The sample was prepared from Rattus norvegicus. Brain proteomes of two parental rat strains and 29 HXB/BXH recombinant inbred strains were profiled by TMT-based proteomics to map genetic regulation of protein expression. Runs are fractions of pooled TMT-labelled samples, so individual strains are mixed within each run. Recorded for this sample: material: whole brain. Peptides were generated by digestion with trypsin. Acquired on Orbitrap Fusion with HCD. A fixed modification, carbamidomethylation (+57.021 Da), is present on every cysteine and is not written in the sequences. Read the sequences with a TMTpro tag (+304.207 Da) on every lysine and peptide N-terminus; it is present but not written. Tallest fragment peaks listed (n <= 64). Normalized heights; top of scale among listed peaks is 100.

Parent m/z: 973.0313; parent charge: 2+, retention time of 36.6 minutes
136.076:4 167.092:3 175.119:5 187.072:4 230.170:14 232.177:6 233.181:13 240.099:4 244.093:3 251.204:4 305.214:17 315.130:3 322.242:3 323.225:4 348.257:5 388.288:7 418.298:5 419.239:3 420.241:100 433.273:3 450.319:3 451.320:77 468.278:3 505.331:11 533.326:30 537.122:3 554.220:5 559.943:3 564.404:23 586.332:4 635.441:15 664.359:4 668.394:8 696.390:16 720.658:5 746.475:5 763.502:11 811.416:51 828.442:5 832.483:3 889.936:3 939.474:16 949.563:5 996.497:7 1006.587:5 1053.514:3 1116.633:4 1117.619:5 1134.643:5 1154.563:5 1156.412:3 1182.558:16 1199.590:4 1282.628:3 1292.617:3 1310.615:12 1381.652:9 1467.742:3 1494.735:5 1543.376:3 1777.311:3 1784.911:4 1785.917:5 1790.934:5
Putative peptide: DIYDQGGEQAIK (almost certain, 99%)
Chemical formula: C73[13C]14H139N17[15N]4O28
Calculated mass: 1944.0450 Da
Mass error: +1.6 ppm
Cleavages seen: 11 of 11
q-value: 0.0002
Precursor neutral mass: 1944.048 Da
Residues the ladder does not order: none
Ion assignments:
136.076	Imm-Y
187.072	int(GE)
244.093	int(DQ)
305.214	whole tag
315.130	int(GEQ)
420.241	b1
451.320	y1
505.331	a2
533.326	b2
564.404	y2
635.441	y3
668.394	a3
696.390	b3
746.475	y4-NH3
763.502	y4
811.416	b4
939.474	b5
949.563	y6
996.497	b6
1006.587	y7
1053.514	b7
1116.633	y8-H2O
1117.619	y8-NH3
1134.643	y8
1154.563	a8
1182.558	b8
1282.628	a9
1292.617	b9-H2O
1310.615	b9
1381.652	b10
1494.735	b11